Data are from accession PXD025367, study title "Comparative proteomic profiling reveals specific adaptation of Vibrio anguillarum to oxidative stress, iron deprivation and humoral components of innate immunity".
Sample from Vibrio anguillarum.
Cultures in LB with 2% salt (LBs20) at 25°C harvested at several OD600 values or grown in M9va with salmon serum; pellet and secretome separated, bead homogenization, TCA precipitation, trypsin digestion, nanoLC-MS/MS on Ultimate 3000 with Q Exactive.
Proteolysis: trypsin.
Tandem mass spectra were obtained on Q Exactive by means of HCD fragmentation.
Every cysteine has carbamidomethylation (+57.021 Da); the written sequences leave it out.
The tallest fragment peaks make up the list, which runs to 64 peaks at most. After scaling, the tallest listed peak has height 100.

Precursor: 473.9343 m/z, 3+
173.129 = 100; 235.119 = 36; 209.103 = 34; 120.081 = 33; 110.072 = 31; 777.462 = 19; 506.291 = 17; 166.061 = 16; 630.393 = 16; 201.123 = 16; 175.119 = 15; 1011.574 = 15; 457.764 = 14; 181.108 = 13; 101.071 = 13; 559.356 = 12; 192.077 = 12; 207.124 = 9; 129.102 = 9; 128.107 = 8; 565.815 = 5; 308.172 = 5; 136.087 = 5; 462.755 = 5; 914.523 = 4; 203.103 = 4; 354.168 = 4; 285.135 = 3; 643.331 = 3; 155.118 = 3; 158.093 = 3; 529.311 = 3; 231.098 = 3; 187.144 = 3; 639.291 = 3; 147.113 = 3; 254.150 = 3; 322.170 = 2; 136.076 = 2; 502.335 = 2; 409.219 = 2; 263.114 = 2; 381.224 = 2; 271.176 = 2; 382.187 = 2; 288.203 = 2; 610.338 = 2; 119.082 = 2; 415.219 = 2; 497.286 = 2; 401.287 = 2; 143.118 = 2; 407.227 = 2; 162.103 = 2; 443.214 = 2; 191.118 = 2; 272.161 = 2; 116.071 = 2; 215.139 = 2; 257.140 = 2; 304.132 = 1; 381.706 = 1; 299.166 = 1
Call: TVAHPHFAGTLIR (almost certain, 99%)
Molecular formula: C65H102N20O16; Monoisotopic mass: 1418.7783 Da; Matched intensity: 80%; Bonds covered: 11 of 12; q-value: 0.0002; Observed mass: 1418.781 Da; Residues the ladder does not order: T1-V2
Peak annotations:
173.129,a2
235.119,internal HP
209.103,internal AH
120.081,imm F
110.072,imm H
777.462,y7
506.291,y9++
630.393,y6
201.123,b2
175.119,y1
1011.574,y9
457.764,y8++
181.108,internal AH-CO
559.356,y5
207.124,internal HP-CO
565.815,y10-H2O++
308.172,internal VAH
914.523,y8
285.135,internal HF
643.331,b6
158.093,y1-NH3
187.144,internal TL-CO
254.150,b3-H2O
322.170,b6++
502.335,y4
409.219,b4
381.224,a4
271.176,y2-NH3
382.187,internal PHF
288.203,y2
610.338,y11++
497.286,y9-H2O++
401.287,y3
407.227,y11+++
443.214,internal AHPH
272.161,b3
215.139,internal TL
257.140,internal HF-CO